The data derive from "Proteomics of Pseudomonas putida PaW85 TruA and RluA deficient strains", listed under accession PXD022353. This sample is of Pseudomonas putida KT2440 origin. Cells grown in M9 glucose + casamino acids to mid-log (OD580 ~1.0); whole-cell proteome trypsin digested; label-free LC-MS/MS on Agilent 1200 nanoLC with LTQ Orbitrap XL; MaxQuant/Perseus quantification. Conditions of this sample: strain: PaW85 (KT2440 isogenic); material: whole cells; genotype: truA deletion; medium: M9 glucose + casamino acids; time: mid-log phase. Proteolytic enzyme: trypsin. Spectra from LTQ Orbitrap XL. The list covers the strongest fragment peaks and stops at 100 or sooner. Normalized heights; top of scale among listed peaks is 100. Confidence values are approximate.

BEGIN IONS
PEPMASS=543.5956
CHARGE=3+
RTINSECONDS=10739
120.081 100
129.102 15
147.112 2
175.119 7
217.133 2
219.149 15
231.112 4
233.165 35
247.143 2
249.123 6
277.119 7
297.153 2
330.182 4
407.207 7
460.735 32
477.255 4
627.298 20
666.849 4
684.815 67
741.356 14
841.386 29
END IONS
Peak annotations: 120.081 -> Imm-F, 175.119 -> y1, 233.165 -> a2, 407.207 -> y3, 460.735 -> y7(2+), 627.298 -> y10(2+), 684.815 -> y11(2+), 741.356 -> y12(2+)
Peptide: FLDAFDLREDMTR (prob. 75%); FIDAFDLREDMTR (prob. 25%)
The sequence fits with Ile and with Leu.